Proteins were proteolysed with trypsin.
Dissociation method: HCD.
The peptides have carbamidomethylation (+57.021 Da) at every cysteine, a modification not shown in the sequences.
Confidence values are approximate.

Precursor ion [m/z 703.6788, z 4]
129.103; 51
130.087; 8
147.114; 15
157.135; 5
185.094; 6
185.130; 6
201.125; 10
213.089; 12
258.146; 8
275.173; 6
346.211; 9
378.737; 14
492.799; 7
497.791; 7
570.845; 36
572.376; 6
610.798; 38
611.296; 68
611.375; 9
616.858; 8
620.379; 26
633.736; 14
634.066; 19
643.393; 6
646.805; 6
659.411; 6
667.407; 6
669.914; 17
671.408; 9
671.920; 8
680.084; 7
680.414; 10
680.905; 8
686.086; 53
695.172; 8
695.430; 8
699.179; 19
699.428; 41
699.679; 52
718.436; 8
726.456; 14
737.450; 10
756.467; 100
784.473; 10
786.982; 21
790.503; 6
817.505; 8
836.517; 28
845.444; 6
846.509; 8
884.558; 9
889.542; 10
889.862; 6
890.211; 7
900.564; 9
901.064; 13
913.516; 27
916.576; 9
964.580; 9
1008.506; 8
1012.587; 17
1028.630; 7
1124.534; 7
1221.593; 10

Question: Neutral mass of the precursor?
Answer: The m/z less the proton mass (1.00728), all multiplied by 4, is 2810.686 Da.

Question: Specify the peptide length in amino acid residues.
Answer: Number of residues: 25.

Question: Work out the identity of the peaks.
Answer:
147.114  y1
275.173  y2
346.211  y3
572.376  y5
659.411  y6
756.467  y7
378.737  y7^2
884.558  y8
616.858  y11^2
680.905  y12^2
737.450  y13^2
786.982  y14^2
836.517  y15^2
900.564  y16^2
633.736  y17^3
784.473  b7
913.516  b8
1012.587  b9
570.845  b10^2
620.379  b11^2
669.914  b12^2
726.456  b13^2
790.503  b14^2
964.580  b17^2
643.393  b17^3
1028.630  b18^2
686.086  b18^3
718.436  b19^3
846.509  b23^3
129.103  y1-H2O
130.087  y1-NH3
497.791  b9-H2O^2
611.375  b11-H2O^2
201.125  a2
258.146  a3
699.179  precursor-H2O^4
699.428  precursor-NH3^4
157.135  int(LA-CO)
185.094  int(PS)
185.130  int(LA)
634.066  y17^3+i
699.679  precursor-NH3^4+i
901.064  y16^2+i

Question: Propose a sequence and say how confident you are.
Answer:
#1 EVGRTKLEVKVVIKSNFKPSLLAQK (confidence 0.99)

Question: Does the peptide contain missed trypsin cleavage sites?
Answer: Yes, 4; the enzyme did not cut after R4, K6, K10 and K14.

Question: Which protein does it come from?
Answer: AP-2 complex subunit mu (AP2M1, Q96CW1), residues 295 to 319.

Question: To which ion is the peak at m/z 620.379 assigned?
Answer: m/z 620.379 represents b11^2, namely the first 11 residues (EVGRTKLEVKV), charge 2+.

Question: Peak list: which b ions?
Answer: b7, b8, b9, b10, b11, b12, b13, b14, b17, b18, b19 and b23.